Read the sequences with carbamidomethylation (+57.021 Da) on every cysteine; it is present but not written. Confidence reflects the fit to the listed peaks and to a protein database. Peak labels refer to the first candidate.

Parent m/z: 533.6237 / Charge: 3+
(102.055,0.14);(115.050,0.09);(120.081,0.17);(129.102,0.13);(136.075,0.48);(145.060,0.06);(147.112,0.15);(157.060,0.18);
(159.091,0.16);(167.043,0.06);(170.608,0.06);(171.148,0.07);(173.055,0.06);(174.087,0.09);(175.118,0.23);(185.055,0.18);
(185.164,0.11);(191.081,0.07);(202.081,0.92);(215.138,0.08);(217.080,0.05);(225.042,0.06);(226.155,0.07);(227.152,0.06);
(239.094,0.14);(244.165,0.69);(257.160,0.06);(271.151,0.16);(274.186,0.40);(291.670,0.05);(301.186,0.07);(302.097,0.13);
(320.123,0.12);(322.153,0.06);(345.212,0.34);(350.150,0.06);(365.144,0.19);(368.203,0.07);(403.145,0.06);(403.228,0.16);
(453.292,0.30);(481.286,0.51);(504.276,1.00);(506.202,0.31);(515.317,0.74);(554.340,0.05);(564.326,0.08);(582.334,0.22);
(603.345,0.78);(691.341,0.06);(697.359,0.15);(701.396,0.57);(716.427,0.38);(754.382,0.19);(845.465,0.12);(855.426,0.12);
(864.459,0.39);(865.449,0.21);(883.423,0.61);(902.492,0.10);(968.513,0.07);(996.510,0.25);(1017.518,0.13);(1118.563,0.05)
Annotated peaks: y1 +R at 175.118, y2 +V at 274.186, y3 +E at 403.228, y4 +T at 504.276, y5 +V at 603.345, y6 +L at 716.427, y7 +E at 845.465, y8 +G at 902.492, y9 +N[+0.9840] at 1017.518, y10 +T at 1118.563, b3 +RGG at 271.151, b4 +P at 368.203, b5 +I at 481.286, b6 +T at 582.334, b6++ at 291.670, b7 +N[+0.9840] at 697.359, b8 +G at 754.382, b9 +E at 883.423, b10 +L at 996.510, y2-NH3 at 257.160, b6-H2O at 564.326, a5 at 453.292, a6 at 554.340, a9 at 855.426, a10 at 968.513, GG internal at 115.050, N[+0.9840]G-CO internal at 145.060, N[+0.9840]G internal at 173.055, IT internal at 215.138, TN[+0.9840] internal at 217.080, N[+0.9840]GE internal at 302.097, TN[+0.9840]GE internal at 403.145, imm E at 102.055
Sequence: RGGPITN[+0.9840]GELVTEVR
Confidence: very high
Other contenders: none
Modifications: deamidation on N7
Formula: C67H115N21O24
Calculated monoisotopic mass: 1597.8424 Da
Precursor mass error: +4.3 ppm
Cleavages seen: 12 of 14
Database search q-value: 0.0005
Precursor neutral mass: 1597.849 Da
Residues the ladder does not order: R1-G3

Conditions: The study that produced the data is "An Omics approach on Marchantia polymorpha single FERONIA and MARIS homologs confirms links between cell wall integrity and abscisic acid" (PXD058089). The origin of the sample is Marchantia polymorpha. Conditions of this sample: run type: fraction series; material: thallus with rhizoids; pooled conditions: Tak-1, Tak-2, Mpfer-1, Mpmri-1; extract: strong cation exchange fractionation; fraction: SCX fraction 8. Enzyme used for proteolysis: trypsin. Instrument used: Q Exactive Plus. Fragmentation used: HCD.